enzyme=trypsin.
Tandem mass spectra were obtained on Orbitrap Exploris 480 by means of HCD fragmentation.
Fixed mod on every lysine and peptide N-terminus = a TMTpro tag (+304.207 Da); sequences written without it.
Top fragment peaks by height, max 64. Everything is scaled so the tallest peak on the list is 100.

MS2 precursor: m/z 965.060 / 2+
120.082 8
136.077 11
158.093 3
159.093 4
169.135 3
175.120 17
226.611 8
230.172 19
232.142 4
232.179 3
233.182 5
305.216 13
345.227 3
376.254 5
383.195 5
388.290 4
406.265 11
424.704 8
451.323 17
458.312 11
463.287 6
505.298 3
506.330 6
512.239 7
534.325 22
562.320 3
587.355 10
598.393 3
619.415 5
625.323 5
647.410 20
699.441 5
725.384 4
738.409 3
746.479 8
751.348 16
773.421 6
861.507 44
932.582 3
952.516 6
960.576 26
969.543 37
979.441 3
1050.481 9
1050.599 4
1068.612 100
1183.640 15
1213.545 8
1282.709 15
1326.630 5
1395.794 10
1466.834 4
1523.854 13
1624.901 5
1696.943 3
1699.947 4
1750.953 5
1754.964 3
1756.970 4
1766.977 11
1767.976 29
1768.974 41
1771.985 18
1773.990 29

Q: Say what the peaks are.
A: y1 (175.12) | y2 (232.14) | y3 (345.23) | y4 (458.31) | y5 (587.36) | y7 (773.42) | y9 (969.54) | y10 (1068.61) | y11 (1183.64) | y12 (1282.71) | y13 (1395.79) | y14 (1466.83) | y15 (1523.85) | b1 (406.27) | b2 (463.29) | b3 (534.33) | b4 (647.41) | b5 (746.48) | b6 (861.51) | b7 (960.58) | y1-NH3 (158.09) | y9-NH3 (952.52) | y10-H2O (1050.60) | a3 (506.33) | a4 (619.42) | a7 (932.58) | int(PVGE) (383.20) | int(PVGEE) (512.24) | int(PVGEEL) (625.32) | whole tag (305.22)

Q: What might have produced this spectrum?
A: TGAIVDVPVGEELLGR - very high, 99%

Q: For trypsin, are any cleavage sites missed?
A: Missed cleavages: none.

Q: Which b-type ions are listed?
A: b1, b2, b3, b4, b5, b6 and b7.

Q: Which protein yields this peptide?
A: ATP synthase F(1) complex subunit alpha, mitochondrial (Atp5f1a, Q03265), residues 134 to 149.